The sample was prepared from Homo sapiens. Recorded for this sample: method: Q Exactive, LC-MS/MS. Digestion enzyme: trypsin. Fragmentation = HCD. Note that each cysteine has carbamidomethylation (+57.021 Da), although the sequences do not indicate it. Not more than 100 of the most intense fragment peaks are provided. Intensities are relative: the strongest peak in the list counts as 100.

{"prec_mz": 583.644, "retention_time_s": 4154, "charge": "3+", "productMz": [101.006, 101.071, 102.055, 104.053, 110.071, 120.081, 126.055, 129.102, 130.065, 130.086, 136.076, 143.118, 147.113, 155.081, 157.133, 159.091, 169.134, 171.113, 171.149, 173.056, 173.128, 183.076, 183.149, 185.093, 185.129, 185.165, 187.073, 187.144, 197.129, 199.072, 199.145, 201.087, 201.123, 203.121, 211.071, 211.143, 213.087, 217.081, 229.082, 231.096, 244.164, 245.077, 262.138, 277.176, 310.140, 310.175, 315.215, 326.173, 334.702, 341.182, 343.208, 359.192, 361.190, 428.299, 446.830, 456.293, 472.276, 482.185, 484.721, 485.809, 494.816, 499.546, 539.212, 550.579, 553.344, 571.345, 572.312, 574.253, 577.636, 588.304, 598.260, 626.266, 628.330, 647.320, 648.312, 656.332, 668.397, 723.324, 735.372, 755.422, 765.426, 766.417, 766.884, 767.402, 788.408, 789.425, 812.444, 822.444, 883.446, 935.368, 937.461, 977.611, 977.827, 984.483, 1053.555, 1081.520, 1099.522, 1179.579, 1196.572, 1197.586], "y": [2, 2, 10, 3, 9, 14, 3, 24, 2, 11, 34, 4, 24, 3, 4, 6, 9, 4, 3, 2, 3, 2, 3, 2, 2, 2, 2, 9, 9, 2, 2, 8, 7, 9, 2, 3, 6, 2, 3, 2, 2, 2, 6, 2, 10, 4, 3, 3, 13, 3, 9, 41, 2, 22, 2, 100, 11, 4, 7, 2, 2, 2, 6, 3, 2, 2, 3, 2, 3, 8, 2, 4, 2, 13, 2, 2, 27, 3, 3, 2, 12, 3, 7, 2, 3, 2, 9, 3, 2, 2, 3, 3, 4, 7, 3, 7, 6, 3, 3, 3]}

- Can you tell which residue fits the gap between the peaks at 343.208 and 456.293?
  The peaks are 113.085 apart, matching leucine or isoleucine (L/I) with residue mass 113.084.

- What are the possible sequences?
  * RSVLPPDGN[Deamidated]GSPVLPDK | confident, 99%

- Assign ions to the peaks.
  129.102 = y1-H2O; 130.086 = y1-NH3; 147.113 = y1; 169.134 = internal PV-CO; 173.056 = internal DG; 183.149 = internal LP-CO; 185.093 = internal SP; 197.129 = internal PV; 211.143 = internal LP; 213.087 = internal PD; 262.138 = y2; 277.176 = b5(2+); 310.140 = internal PPD; 315.215 = a3; 326.173 = internal LPD; 334.702 = y6(2+); 341.182 = y3-H2O; 343.208 = b3; 359.192 = y3; 428.299 = a4; 456.293 = b4; 472.276 = y4; 482.185 = internal PPDGN[Deamidated]; 539.212 = internal PPDGN[Deamidated]G; 553.344 = b5; 571.345 = y5; 577.636 = parent-H2O(3+); 647.320 = y13(2+); 668.397 = y6; 755.422 = y7; 765.426 = b7; 788.408 = y16-NH3(2+); 812.444 = y8; 822.444 = b8; 937.461 = b9; 984.483 = y10; 1081.520 = b11; 1099.522 = y11; 1196.572 = y12; 1197.586 = y12 M+1

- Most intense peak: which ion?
  m/z 456.293: b4, the first 4 residues (RSVL), charge 1+.

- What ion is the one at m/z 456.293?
  The signal at m/z 456.293 corresponds to b4, namely the first 4 residues (RSVL), charge 1+.

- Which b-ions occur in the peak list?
  b3, b4, b5, b7, b8, b9 and b11.

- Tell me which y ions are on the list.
  y1, y2, y3, y4, y5, y6, y7, y8, y10, y11, y12 and y13.